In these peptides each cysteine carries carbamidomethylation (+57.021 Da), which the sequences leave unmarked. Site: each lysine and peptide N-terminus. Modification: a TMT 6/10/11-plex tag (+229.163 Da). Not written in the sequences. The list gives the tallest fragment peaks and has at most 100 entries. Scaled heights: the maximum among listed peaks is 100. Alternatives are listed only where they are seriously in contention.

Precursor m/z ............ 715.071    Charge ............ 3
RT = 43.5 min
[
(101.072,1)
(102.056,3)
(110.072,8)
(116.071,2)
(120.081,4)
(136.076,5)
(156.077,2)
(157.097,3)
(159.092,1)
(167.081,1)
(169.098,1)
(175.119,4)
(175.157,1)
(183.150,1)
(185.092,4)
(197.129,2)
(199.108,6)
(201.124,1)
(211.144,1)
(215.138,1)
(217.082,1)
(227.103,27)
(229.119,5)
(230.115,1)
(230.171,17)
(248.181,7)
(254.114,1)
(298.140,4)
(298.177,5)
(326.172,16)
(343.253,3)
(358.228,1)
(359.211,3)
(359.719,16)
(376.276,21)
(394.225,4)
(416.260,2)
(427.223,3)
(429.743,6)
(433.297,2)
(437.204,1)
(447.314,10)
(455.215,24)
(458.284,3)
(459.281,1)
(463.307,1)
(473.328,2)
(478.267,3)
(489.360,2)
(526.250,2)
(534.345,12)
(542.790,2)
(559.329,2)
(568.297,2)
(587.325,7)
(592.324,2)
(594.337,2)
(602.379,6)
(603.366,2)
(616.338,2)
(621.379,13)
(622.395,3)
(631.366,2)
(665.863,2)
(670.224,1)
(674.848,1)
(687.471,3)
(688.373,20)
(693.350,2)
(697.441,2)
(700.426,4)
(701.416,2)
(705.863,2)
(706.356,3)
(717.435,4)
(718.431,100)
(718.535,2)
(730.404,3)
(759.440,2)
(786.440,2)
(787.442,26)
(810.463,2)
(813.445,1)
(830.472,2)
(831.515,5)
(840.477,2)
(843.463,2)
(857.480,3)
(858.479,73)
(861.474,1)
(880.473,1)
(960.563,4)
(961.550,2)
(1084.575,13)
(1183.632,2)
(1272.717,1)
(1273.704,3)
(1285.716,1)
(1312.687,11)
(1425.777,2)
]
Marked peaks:
102.056  imm(E)
157.097  int. PS-CO
167.081  int. PS-H2O
169.098  int. AP
183.150  int. IP-CO
185.092  int. PS
199.108  int. PE-CO
201.124  int. VT
211.144  int. IP
227.103  int. PE
229.119  int. EV
230.171  intact tag
298.140  int. APE
298.177  int. IPS
326.172  int. PEV
359.211  b1
359.719  y5^2+
376.276  y1
416.260  y6^2+
427.223  int. EIPS
447.314  y2
455.215  int. PEVE
458.284  b2
534.345  y3
559.329  b3
568.297  int. PEVEI
603.366  y4-H2O
621.379  y4
688.373  b4
700.426  y5-H2O
718.431  y5
787.442  b5
831.515  y6
843.463  y14^2+
858.479  b6
960.563  y7
1084.575  b8
1285.716  y10
1312.687  b10
1425.777  b11
Candidates, best first:
1. EVTEVAPEVEIPSSAK (almost certain, 99%)
Cleavages seen: 14 of 15

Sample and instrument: Sample species: Rattus norvegicus. Recorded for this sample: material: adenohypophysis; multiplexed conditions: negative control and GnRH (gonadorelin) treated. The digesting enzyme was trypsin. How were the spectra acquired? On Q Exactive HF, using HCD.